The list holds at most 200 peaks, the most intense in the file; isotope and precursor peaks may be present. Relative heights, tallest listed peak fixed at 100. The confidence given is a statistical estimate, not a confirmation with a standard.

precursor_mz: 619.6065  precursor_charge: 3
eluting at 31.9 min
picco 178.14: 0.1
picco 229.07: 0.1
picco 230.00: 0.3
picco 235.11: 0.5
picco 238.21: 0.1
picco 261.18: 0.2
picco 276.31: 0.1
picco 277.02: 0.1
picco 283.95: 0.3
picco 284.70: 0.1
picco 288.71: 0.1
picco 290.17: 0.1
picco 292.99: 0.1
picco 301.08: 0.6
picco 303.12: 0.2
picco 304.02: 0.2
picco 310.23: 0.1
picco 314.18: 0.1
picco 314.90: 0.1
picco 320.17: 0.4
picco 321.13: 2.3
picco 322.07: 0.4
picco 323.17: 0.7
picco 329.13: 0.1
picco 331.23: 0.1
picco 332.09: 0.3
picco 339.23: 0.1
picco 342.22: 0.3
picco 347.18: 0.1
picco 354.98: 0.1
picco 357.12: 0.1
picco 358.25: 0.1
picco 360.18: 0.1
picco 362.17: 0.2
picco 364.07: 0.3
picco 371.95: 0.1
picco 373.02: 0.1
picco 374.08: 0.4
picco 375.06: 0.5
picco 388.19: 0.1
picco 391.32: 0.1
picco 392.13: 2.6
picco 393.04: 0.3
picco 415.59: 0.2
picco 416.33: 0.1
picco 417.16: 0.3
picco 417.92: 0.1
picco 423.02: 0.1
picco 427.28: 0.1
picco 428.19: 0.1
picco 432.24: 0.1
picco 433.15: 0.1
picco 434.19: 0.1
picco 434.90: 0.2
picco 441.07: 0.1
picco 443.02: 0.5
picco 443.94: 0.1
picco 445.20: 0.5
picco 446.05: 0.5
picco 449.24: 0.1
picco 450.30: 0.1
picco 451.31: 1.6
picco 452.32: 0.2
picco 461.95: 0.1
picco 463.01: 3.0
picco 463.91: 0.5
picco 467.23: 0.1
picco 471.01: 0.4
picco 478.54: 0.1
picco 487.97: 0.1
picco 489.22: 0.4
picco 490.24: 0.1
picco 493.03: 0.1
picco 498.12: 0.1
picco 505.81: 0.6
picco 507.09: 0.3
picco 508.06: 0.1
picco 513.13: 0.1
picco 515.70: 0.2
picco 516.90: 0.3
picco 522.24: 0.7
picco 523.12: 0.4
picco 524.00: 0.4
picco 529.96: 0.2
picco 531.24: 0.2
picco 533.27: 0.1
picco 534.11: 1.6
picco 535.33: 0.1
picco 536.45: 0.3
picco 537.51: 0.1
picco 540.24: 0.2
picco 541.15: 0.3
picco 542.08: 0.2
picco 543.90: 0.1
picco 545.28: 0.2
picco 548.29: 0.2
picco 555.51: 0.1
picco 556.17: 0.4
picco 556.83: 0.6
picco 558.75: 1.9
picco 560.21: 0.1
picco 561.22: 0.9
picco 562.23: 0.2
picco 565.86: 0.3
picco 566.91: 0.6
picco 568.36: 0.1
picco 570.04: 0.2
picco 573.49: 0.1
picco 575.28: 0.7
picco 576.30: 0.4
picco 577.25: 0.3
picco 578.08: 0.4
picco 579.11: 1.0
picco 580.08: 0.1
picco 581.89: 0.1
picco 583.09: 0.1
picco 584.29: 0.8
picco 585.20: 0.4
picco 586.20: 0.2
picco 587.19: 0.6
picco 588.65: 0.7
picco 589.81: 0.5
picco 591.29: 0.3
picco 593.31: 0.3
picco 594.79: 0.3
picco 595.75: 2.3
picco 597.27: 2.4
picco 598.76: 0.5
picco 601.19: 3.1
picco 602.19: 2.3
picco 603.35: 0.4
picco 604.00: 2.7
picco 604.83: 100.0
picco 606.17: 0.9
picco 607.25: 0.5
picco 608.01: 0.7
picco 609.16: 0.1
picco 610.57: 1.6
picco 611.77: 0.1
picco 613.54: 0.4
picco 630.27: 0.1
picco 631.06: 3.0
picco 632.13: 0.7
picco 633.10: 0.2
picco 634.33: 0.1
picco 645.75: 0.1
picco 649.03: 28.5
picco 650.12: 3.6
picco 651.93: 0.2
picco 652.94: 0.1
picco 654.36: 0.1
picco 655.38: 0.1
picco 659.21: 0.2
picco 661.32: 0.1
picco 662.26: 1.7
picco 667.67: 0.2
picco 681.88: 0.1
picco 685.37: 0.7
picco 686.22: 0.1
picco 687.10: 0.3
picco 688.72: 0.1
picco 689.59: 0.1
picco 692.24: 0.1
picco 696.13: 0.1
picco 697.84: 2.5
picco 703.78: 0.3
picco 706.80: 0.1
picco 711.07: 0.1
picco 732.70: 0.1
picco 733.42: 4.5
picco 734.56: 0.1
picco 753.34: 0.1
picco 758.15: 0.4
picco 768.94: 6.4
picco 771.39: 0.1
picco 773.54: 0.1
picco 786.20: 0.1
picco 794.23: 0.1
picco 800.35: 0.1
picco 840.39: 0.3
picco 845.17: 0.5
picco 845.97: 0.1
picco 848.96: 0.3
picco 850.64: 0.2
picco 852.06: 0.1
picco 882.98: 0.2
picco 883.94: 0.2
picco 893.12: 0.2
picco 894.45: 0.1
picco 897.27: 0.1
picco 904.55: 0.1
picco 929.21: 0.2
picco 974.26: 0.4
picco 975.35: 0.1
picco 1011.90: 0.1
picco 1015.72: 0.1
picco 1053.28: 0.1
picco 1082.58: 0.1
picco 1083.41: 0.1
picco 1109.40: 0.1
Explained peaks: {"604.83": "y7++", "697.84": "y9++ +AD", "733.42": "y10++ +A", "768.94": "y11++ +A", "321.13": "b2+ +C[Carbamidomethyl]C[Carbamidomethyl]", "392.13": "b3+ +A", "463.01": "b4+ +A", "649.03": "b6+ +AD", "595.75": "y7-H2O++", "631.06": "b6-H2O+", "393.04": "b3+ iso1", "463.91": "b4+ iso1", "632.13": "b6-H2O+ iso1", "650.12": "b6+ iso1"}
First choice: C[Carbamidomethyl]C[Carbamidomethyl]AAADPHEC[Carbamidomethyl]YAK[TMTpro] [99%]
PTMs: carbamidomethylation on C1, carbamidomethylation on C2, carbamidomethylation on C10 and a TMTpro tag on K13 | Mass error: +0.0 ppm | Share of listed intensity explained: 73% | Bond coverage: 4 of 12 | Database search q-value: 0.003 | From protein: Albumin (ALB, P02768) | Species: Homo sapiens | Measured neutral mass: 1855.798 Da | Residues the ladder does not order: A5-D6, P7-K13

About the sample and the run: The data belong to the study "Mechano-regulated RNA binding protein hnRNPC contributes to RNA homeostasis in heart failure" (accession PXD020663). The sample derives from Homo sapiens. The digestion used trypsin. Run on Orbitrap Fusion Lumos, fragmented with CID. Fragment m/z values are accurate only to about 0.5.